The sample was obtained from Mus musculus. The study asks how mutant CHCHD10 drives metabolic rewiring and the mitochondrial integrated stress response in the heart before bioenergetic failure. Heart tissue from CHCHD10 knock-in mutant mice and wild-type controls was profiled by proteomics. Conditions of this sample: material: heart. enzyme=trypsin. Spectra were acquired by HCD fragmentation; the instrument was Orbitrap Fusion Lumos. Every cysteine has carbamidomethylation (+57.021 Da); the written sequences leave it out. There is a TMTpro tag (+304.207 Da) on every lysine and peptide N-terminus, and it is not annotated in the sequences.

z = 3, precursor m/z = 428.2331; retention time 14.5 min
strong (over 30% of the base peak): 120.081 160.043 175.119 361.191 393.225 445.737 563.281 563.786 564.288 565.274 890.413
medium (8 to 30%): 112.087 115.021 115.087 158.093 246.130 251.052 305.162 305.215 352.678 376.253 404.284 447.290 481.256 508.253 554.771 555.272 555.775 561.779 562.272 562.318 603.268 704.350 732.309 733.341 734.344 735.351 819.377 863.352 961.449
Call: AADRGDAFR (99%)
Mods: only the fixed ones
Molecular formula: C48[13C]7H88N16[15N]2O17
Bond coverage: 8 of 8
Annotated peaks: 175.119: y1 | 393.225: y3 | 361.191: y6(2+) | 565.274: y5 | 445.737: b6(2+) | 120.081: imm. F | 890.413: y8-17 | 158.093: y1-17 | 376.253: b1 | 112.087: imm. R-17 | 819.377: y7-17 | 447.290: b2 | 481.256: b7(2+) | 704.350: y6-17 | 305.215: intact tag | 562.318: b3 | 305.162: y2-17 | 508.253: y4 | 352.678: y6-17(2+)